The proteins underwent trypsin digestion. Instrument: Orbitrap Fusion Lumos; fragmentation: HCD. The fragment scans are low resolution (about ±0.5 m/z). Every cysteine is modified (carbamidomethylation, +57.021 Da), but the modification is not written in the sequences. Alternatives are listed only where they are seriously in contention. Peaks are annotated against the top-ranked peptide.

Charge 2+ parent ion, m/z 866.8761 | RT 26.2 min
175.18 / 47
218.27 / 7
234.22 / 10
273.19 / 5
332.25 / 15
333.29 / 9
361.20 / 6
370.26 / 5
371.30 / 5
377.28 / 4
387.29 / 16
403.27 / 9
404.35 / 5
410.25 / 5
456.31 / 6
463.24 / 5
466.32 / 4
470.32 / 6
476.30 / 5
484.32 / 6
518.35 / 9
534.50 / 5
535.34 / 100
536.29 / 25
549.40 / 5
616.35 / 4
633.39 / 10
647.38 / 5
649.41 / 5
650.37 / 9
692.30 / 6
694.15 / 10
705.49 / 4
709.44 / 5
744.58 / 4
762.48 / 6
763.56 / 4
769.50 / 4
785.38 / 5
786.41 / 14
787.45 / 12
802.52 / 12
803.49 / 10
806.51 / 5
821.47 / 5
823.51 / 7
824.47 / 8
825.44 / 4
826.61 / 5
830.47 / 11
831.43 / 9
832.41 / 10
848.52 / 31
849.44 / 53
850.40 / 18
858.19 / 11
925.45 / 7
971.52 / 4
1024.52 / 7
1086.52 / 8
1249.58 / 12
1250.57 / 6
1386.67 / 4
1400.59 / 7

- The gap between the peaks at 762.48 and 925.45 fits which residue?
  Delta = 162.97; match: tyrosine (Y) (residue mass 163.06).

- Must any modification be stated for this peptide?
  No reportable modification.

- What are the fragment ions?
  y2 +SK = 234.22; y5 +SEV = 549.40; y6 +C = 709.44; y8 +YV = 971.52; y9 +D = 1086.52; y10 +Y = 1249.58; y11 +H = 1386.67; y11++ = 694.15; b5 = 484.32; b6 +Y = 647.38; b7 +D = 762.48; b8 +Y = 925.45; b9 +V = 1024.52; b12 +CSE = 1400.59; y6-NH3 = 692.30; b5-H2O = 466.32; a3 = 218.27; a5 = 456.31; precursor-H2O++ = 858.19; y10 M+1 = 1250.57

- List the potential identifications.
  GSTTHYDYVCSEVSK 0.99

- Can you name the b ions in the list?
  b5, b6, b7, b8, b9 and b12.

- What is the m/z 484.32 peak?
  The ion b5 gives the peak at m/z 484.32; it corresponds to the first 5 residues (GSTTH), charge 1+.

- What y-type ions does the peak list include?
  y2, y5, y6, y8, y9, y10 and y11.

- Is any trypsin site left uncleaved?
  None.